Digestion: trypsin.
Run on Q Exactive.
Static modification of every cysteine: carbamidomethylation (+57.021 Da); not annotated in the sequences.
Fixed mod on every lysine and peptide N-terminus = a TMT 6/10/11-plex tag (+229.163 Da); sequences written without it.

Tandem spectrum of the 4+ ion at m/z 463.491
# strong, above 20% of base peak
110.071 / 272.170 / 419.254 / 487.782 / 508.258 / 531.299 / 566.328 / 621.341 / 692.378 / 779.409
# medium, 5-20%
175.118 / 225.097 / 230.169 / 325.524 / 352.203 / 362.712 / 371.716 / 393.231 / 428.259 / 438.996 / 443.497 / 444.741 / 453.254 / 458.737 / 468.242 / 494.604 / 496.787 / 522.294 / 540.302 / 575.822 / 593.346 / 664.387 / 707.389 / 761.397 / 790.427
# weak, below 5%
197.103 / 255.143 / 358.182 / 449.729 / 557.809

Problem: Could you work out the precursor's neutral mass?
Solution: 1849.935 Da [(m/z − 1.00728) × 4].

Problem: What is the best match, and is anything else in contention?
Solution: YDLASHLGIRGS(ph)PR 99%

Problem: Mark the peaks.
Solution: imm H (110.071) | y1 (175.118) | SH-CO internal (197.103) | SH internal (225.097) | whole tag (230.169) | y2-NH3 (255.143) | y2 (272.170) | y9^3+ (358.182) | y7-H3PO4^2+ (362.712) | b1 (393.231) | y8-H3PO4^2+ (419.254) | precursor-H3PO4^4+ (438.996) | b6-H2O^2+ (449.729) | b6^2+ (458.737) | y8^2+ (468.242) | y9-H3PO4^2+ (487.782) | b2 (508.258) | y10-H3PO4^2+ (531.299) | a3 (593.346) | b3 (621.341) | a4 (664.387) | b4 (692.378) | b5-H2O (761.397) | b5 (779.409)

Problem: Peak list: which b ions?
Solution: b1, b2, b3, b4, b5 and b6.

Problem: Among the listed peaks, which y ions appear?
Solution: y1, y2, y8 and y9.